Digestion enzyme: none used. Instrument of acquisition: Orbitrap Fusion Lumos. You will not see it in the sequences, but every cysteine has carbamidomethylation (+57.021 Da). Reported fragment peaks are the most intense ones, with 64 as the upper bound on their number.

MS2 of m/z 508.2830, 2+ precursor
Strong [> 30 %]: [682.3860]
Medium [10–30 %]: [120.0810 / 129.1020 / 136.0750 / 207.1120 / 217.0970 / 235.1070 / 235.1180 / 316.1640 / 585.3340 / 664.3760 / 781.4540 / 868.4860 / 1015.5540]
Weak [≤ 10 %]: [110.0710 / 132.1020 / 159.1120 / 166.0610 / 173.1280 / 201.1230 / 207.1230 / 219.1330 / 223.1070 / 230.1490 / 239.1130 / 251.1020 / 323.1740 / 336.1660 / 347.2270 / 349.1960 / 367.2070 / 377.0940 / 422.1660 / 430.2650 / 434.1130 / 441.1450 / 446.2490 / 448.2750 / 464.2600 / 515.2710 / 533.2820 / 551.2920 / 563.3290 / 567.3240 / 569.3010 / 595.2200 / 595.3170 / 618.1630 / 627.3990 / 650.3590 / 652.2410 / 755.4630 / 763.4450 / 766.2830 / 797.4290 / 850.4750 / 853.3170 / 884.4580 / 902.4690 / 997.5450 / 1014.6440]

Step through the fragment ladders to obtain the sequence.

Precursor: m/z 508.2830; charge: 2+; neutral mass: 1014.551 Da.

The y-ion series, read from the C-terminus, with a start of 19.018 (water plus a proton):
y1 132.1020: +113.0842 = L/I
y2 219.1330: +87.0310 = S
y3 347.2270: +128.0940 = K
y4 448.2750: +101.0480 = T
y5 585.3340: +137.0590 = H
y6 682.3860: +97.0520 = P
y7 781.4540: +99.0680 = V
y8 868.4860: +87.0320 = S
MH+ minus the last y ion: 147.07 = F

b-ion ladder, read starting at the N-terminus, from a single proton (1.007):
b2 235.1070: +234.0997 = maybe A + Y, or F + S, or H + P; order not shown
b ion 797.4290: +562.3220 = unidentified residues
b ion 884.4580: +87.0290 = S
From the last b ion to the whole peptide (MH+, less water): 113.09 = L/I

Matched peptide: FSVPHTKSL. Calculated mass: 1014.550 Da. The steps do not tell L from I, so the letters chosen there are not shown by the ladders.

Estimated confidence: almost certain
Peaks accounted for: y1+ = 132.1020, y2+ = 219.1330, y3+ = 347.2270, y4+ = 448.2750, y5+ = 585.3340, y6+ = 682.3860, y7+ = 781.4540, y8+ = 868.4860, b2+ = 235.1070, b7+ = 797.4290, b8+ = 884.4580, y2-H2O+ = 201.1230, y4-H2O+ = 430.2650, y5-H2O+ = 567.3240, y6-H2O+ = 664.3760, y7-H2O+ = 763.4450, y8-H2O+ = 850.4750, b2-H2O+ = 217.0970, b3-H2O+ = 316.1640, a2+ = 207.1120, prec+ = 1015.5540, int. PH-CO = 207.1230, int. TK = 230.1490, int. PH = 235.1180, int. HT = 239.1130, int. PHT = 336.1660, int. HTK-H2O = 349.1960, int. HTK = 367.2070, int. PHTK = 464.2600, int. PHTKS = 551.2920, imm(H) = 110.0710, imm(F) = 120.0810